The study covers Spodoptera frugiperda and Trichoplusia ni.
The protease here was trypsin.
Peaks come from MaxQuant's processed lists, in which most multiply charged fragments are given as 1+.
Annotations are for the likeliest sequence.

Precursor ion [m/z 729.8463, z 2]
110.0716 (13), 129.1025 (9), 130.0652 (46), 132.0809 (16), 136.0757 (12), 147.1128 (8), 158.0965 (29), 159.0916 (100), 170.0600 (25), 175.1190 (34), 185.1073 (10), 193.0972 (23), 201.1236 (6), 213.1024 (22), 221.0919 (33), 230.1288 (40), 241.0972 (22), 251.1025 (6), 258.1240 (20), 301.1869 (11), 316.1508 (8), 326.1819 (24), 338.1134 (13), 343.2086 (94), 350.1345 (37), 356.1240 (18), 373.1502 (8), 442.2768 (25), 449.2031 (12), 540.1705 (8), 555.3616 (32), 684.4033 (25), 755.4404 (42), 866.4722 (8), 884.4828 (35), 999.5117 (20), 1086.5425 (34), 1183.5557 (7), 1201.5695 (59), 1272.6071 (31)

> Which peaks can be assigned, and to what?
175.1190,y1 +R
343.2086,y3 +PA
442.2768,y4 +V
555.3616,y5 +L
684.4033,y6 +E
755.4404,y7 +A
884.4828,y8 +E
999.5117,y9 +D
1086.5425,y10 +S
1201.5695,y11 +D
1272.6071,y12 +A
258.1240,b2 +WA
373.1502,b3 +D
326.1819,y3-NH3
866.4722,y8-H2O
1183.5557,y11-H2O
230.1288,a2
159.0916,immonium W

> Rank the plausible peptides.
WADSDEAELVPAR (near certain, 99%)

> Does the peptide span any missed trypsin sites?
None.

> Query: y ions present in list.
y1, y3, y4, y5, y6, y7, y8, y9, y10, y11 and y12.

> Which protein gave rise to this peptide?
Heterochromatin protein 1 (LOC118273237, A0A9R0DA33, Spodoptera frugiperda), residues 154 to 166 (other genes whose proteins hold it: 1).

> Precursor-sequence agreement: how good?
Against the calculated m/z of 729.8466, the error is -0.4 ppm.